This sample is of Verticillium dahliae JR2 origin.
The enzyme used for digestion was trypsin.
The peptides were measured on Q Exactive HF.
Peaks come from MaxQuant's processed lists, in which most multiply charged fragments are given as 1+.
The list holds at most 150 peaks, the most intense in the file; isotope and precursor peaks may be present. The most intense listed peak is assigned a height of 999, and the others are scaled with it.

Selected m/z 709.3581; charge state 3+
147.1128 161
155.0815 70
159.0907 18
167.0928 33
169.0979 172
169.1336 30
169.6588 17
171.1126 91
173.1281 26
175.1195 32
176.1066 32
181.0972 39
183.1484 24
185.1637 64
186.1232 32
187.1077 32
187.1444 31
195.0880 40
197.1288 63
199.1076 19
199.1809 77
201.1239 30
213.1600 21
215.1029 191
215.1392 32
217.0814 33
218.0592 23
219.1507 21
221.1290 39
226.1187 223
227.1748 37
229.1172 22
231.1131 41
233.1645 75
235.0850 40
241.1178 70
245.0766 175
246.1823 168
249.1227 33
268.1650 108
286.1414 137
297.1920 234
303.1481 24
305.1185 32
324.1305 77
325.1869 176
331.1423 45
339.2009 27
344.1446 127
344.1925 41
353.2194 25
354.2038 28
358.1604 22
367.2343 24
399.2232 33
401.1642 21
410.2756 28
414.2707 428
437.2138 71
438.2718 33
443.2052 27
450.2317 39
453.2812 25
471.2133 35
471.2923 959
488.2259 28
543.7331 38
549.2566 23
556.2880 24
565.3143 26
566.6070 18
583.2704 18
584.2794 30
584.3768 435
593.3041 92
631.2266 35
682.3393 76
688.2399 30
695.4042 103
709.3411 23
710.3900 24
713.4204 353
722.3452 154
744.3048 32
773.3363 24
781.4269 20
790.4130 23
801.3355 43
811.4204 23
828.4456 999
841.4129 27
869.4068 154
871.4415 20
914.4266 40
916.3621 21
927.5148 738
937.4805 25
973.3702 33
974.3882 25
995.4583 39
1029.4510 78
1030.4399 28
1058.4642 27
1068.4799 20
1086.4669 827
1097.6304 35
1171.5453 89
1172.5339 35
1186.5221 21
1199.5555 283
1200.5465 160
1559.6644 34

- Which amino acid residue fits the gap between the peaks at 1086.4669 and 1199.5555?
  A difference of 113.0886 is observed; it matches leucine or isoleucine (L/I), residue mass 113.0841.

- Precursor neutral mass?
  Using (m/z − 1.00728) × 3, the mass is 2125.052 Da.

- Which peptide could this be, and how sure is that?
  GDILGHEFC(+57.02)GIVDEIGPAVK (very high, 98%)

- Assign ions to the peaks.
  147.1128 (y1), 155.0815 (internal GP), 167.0928 (internal GH-CO), 169.0979 (internal PA), 171.1126 (internal LG), 185.1637 (internal IV-CO), 187.1077 (internal VD-CO), 195.0880 (internal GH), 199.1809 (internal IL-CO), 201.1239 (internal DI-CO), 213.1600 (internal IV), 215.1029 (internal VD), 217.0814 (internal DE-CO), 218.0592 (internal C(+57.02)G), 226.1187 (internal GPA), 227.1748 (internal IL), 229.1172 (internal DI), 245.0766 (internal DE), 246.1823 (y2), 268.1650 (internal IGP), 286.1414 (b3), 324.1305 (internal GHE), 325.1869 (internal GPAV), 331.1423 (internal C(+57.02)GI), 339.2009 (internal IGPA), 344.1446 (internal VDE), 358.1604 (internal DEI), 399.2232 (b4), 414.2707 (y4), 437.2138 (internal LGHE), 471.2923 (y5), 543.7331 (b10²⁺), 584.3768 (y6), 593.3041 (b6), 695.4042 (y7-H2O), 713.4204 (y7), 722.3452 (b7), 811.4204 (y8-NH3), 828.4456 (y8), 869.4068 (b8), 927.5148 (y9), 1029.4510 (b9), 1086.4669 (b10), 1097.6304 (y11), 1199.5555 (b11)

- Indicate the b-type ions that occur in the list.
  b3, b4, b6, b7, b8, b9, b10 and b11.